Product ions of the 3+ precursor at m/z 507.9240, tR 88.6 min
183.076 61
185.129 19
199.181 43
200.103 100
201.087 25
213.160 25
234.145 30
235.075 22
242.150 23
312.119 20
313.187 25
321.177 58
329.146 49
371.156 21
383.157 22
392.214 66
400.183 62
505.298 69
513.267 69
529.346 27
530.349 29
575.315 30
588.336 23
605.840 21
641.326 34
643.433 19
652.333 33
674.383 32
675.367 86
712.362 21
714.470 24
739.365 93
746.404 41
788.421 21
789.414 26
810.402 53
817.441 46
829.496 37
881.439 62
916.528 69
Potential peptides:
1. AQEALQAASM(+15.99)LASSK (firm)
Modifications: oxidation on M10
Monoisotopic mass: 1520.7505 Da
Precursor error: -0.2 ppm
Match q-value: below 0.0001
From protein: Probable chaperone protein ClpB 2 (clpB2, Q8KA87)
Protein's organism: Chlorobaculum tepidum
Order not fixed by the main ion series: A1-Q2, S14-K15
What each peak is:
* 200.103 = b2
* 739.365 = y7
* 675.367 = y7-64
* 513.267 = b5
* 505.298 = y5
* 392.214 = y4
* 881.439 = y9
* 400.183 = b4
* 183.076 = b2-17
* 321.177 = y3
* 810.402 = y8
* 329.146 = b3
* 817.441 = y9-64
* 746.404 = y8-64
* 641.326 = b6
* 652.333 = y6
* 234.145 = y2
* 313.187 = int(ALQ)
* 201.087 = int(EA)
* 242.150 = int(LQ)
* 588.336 = y6-64
* 383.157 = b4-17
* 235.075 = int(SM(+15.99))
* 712.362 = b7
* 312.119 = b3-17
* 185.129 = int(AL)

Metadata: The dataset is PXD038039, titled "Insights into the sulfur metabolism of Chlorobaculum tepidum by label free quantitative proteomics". Source species: Chlorobaculum tepidum TLS. Experimental condition: material: whole cell lysate; time: 40 hours post incubation. The peptides come from proteins digested with trypsin. Peptide fragmentation: HCD.